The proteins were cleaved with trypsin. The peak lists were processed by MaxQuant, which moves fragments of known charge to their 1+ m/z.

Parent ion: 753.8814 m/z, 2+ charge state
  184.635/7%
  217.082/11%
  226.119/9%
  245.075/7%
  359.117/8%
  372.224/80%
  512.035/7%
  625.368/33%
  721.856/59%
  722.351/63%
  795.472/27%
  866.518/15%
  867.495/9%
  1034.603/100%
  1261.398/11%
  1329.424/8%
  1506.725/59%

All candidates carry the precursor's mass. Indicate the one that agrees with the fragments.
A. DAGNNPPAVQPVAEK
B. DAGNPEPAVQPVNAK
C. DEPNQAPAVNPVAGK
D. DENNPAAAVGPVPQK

The answer is D.

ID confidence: secure
Interpreted peaks: a_2 = 217.082, int. PQ = 226.119, b_2 = 245.075, b_3 = 359.117, y_3 = 372.224, y_6 = 625.368, y_8 = 795.472, y_9 = 866.518, y_11 = 1034.603